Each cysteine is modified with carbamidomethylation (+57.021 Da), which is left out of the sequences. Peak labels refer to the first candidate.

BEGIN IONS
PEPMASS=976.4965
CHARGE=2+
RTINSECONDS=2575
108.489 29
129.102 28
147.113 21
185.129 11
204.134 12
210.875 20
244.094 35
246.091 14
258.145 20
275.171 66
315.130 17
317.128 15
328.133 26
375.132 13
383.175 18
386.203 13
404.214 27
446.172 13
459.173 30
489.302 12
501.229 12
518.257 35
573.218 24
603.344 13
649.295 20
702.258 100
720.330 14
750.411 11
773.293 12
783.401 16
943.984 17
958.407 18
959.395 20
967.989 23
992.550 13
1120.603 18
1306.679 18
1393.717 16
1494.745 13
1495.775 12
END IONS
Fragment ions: {"147.113": "y_1", "275.171": "y_2", "489.302": "y_4", "603.344": "y_5", "750.411": "y_6", "992.550": "y_8", "1120.603": "y_9", "1306.679": "y_10", "1393.717": "y_11", "1494.745": "y_12", "783.401": "y_13 2+", "185.129": "b_2", "129.102": "y_1-H2O", "258.145": "y_2-NH3", "967.989": "precursor-NH3 2+"}
Match: LASDATSWQNKFNTLQK
Confidence in the match: 0.99
PTMs: none
Precursor error: -0.8 ppm
Matched intensity: 35%
Backbone bonds with an ion: 12 of 16
Source protein: Major antigen-like (LOC116302485, A0A6P8ILG1)
Stretches of unproven order: L1-A2, S3-D4, N10-K11, T14-L15

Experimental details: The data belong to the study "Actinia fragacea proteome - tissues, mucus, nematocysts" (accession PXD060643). organism=Actinia fragacea. Sample details: extract: SDT buffer protein extract, trypsin digest. Enzyme: trypsin. Measured on Q Exactive HF (HCD).